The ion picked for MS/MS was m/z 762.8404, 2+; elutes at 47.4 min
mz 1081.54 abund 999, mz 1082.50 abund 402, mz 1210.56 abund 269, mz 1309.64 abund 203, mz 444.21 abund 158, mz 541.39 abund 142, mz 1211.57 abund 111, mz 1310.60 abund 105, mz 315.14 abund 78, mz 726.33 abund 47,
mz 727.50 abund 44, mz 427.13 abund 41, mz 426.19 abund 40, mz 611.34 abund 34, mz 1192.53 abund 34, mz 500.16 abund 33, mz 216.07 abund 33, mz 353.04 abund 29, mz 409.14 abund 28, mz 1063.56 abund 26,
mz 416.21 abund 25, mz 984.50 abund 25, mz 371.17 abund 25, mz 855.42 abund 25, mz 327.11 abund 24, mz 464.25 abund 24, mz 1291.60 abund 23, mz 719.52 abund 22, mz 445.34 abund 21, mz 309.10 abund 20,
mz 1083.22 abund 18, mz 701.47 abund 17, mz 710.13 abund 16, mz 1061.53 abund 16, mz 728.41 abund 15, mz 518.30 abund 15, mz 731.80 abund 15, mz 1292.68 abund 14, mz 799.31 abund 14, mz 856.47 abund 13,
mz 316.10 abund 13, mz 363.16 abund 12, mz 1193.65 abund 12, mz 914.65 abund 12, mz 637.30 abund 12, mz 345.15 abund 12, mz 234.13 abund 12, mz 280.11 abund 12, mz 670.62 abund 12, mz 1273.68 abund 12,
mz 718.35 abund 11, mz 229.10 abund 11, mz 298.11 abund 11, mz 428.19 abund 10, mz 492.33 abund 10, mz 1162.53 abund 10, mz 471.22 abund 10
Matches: {"SQVEPEEDFTESK": "very strong"}
Modifications: none
Molecular formula: C64H97N15O28
Bond coverage: 10 of 12
Measured neutral mass: 1523.666 Da
Matched peaks: 216.07 is b2; 315.14 is b3; 416.21 is a4; 426.19 is b4-H2O; 427.13 is b4-NH3; 428.19 is b4-NH3 isotope; 444.21 is b4; 445.34 is b4 isotope; 464.25 is y4; 541.39 is b5 or y9^2; 611.34 is y5; 719.52 is y12^2; 726.33 is y6; 855.42 is y7; 856.47 is y7 isotope; 984.50 is y8; 1061.53 is b9; 1063.56 is y9-H2O; 1081.54 is y9; 1082.50 is y9 isotope; 1162.53 is b10; 1192.53 is y10-H2O; 1193.65 is y10-H2O isotope; 1210.56 is y10; 1211.57 is y10 isotope; 1309.64 is y11; 1310.60 is y11 isotope

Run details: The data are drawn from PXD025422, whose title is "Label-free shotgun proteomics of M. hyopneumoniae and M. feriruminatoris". Species listed for the study: Mesomycoplasma hyopneumoniae 232 and Mycoplasma feriruminatoris. Sample details: strain: 232; material: cells; medium: Hayflick medium without glucose with 0.5% sodium pyruvate; time: 48 h growth. Enzyme: trypsin. Instrument = LTQ Orbitrap Velos; fragmentation = CID. MS2 resolution: low (0.5 m/z tolerance).